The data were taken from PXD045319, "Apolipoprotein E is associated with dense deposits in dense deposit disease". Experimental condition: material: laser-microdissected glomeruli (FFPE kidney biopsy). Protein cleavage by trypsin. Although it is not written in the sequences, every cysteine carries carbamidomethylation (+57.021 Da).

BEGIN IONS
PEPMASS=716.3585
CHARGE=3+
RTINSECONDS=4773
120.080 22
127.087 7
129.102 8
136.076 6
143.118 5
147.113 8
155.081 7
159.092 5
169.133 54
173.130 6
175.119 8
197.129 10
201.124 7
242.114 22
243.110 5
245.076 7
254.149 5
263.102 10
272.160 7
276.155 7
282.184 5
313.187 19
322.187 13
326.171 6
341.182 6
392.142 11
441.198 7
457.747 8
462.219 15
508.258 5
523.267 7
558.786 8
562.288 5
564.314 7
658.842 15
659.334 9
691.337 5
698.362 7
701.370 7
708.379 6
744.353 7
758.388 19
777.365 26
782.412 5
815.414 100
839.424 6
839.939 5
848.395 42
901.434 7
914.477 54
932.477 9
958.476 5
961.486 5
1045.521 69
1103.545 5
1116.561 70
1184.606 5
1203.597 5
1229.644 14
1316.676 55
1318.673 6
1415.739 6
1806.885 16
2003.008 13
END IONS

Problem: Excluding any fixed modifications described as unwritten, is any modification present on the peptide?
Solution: Modifications to report: none.

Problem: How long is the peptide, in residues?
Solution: 20 residues.

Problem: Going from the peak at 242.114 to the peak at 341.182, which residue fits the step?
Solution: The residue mass of valine (V) is 99.068, which matches the gap of 99.068.

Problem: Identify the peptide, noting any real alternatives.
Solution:
  SGPVEDFVSLAMVGGHLEFR - 0.99

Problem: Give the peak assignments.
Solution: 175.119 (y1+) | 322.187 (y2+) | 564.314 (y4+) | 701.370 (y5+) | 758.388 (y6+) | 815.414 (y7+) | 914.477 (y8+) | 457.747 (y8++) | 1045.521 (y9+) | 523.267 (y9++) | 1116.561 (y10+) | 558.786 (y10++) | 1229.644 (y11+) | 1316.676 (y12+) | 658.842 (y12++) | 1415.739 (y13+) | 708.379 (y13++) | 839.424 (y15++) | 1806.885 (y16+) | 2003.008 (y18+) | 242.114 (b3+) | 341.182 (b4+) | 313.187 (a4+) | 127.087 (internal-GP-CO) | 155.081 (internal-GP) | 169.133 (internal-PV-CO) | 173.130 (internal-SL-CO) | 197.129 (internal-PV) | 201.124 (internal-SL) | 245.076 (internal-ED) | 254.149 (internal-GPV) | 263.102 (internal-DF) | 272.160 (internal-SLA) | 326.171 (internal-PVE) | 392.142 (internal-EDF) | 441.198 (internal-PVED) | 120.080 (imm F)

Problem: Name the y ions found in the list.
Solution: y1, y2, y4, y5, y6, y7, y8, y9, y10, y11, y12, y13, y15, y16 and y18.